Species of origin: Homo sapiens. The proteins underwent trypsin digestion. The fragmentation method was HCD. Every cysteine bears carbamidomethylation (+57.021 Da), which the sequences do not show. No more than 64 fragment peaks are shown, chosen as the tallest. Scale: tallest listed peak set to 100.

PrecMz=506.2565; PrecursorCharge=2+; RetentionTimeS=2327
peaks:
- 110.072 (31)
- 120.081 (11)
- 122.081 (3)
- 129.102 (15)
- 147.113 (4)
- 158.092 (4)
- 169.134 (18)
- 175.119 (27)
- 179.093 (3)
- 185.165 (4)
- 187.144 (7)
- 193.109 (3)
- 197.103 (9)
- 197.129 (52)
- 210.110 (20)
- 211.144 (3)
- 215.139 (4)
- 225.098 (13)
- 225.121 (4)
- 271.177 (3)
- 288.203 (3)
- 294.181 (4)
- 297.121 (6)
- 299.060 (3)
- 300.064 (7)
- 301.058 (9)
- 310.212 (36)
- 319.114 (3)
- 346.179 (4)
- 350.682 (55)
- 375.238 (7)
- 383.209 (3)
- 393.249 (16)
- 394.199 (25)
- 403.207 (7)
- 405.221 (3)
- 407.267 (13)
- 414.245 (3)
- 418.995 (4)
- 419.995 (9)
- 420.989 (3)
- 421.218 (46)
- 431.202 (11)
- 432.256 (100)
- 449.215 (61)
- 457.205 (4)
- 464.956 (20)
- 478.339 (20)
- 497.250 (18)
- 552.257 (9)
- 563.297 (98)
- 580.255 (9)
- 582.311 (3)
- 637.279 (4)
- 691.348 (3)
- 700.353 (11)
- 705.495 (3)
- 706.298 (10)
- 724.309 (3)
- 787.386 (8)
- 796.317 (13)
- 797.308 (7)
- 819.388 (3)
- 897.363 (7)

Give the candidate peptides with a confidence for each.
[Gln->pyro-Glu]-QLSHMGSIR
Match probability: 0.99

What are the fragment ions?
432.256 y4; 563.297 y5; 449.215 b4; 350.682 y6^2+; 197.129 a2; 421.218 a4; 110.072 Imm-H; 175.119 y1; 394.199 y7^2+; 497.250 precursor-H2O^2+; 225.098 int SH; 700.353 y6; 431.202 b4-H2O; 706.298 b7-H2O; 552.257 a5; 580.255 b5; 197.103 int SH-CO; 787.386 y7; 375.238 y3; 158.092 y1-NH3; 637.279 b6; 225.121 b2; 819.388 b8-H2O; 724.309 b7; 271.177 y2-NH3; 414.245 y4-H2O; 288.203 y2